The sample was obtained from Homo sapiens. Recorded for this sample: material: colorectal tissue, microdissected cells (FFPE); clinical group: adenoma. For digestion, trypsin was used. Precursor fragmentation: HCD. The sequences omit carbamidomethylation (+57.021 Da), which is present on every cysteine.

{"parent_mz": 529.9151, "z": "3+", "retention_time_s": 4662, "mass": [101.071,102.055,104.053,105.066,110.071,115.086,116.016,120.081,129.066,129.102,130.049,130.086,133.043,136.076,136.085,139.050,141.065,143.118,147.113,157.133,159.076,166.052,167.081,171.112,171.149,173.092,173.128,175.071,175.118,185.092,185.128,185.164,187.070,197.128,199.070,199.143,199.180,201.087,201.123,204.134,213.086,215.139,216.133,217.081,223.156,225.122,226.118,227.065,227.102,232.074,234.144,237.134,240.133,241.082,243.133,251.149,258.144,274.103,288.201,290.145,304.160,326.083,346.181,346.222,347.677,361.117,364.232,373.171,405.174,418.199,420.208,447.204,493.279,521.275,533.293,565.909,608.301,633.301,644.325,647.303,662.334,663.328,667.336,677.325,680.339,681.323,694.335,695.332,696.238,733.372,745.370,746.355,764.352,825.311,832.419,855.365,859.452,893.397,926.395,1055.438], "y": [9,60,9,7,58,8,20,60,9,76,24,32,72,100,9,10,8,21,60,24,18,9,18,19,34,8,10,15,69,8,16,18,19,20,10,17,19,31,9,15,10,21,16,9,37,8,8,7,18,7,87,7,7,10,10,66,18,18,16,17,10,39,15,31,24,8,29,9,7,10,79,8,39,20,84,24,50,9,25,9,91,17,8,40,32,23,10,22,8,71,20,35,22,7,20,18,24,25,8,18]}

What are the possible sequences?
HILEDSCAELGESK - very high, 99%

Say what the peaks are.
102.055 is E immonium | 110.071 is H immonium | 129.102 is y1-H2O | 130.086 is y1-NH3 | 133.043 is C(cam) immonium | 143.118 is internal LG-CO | 147.113 is y1 | 159.076 is internal GE-CO | 171.112 is internal LG | 173.092 is y3-H2O^2+ | 187.070 is internal GE | 199.070 is internal ES-H2O | 201.087 is internal AE | 215.139 is internal LE-CO | 216.133 is y2-H2O | 217.081 is internal ES | 223.156 is a2 | 225.122 is internal LE-H2O | 232.074 is internal CA | 234.144 is y2 | 243.133 is internal LE | 251.149 is b2 | 258.144 is y5-H2O^2+ | 274.103 is internal GES | 346.222 is b3-H2O | 361.117 is internal CAE | 364.232 is b3 | 420.208 is y4 | 447.204 is y8^2+ | 493.279 is b4 | 533.293 is y5 | 608.301 is b5 | 644.325 is y6-H2O | 662.334 is y6 | 667.336 is a6 | 677.325 is b6-H2O | 695.332 is b6 | 733.372 is y7 | 855.365 is b7 | 893.397 is y8 | 926.395 is b8 | 1055.438 is b9

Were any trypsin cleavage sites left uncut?
There are none.

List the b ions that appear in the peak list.
b2, b3, b4, b5, b6, b7, b8 and b9.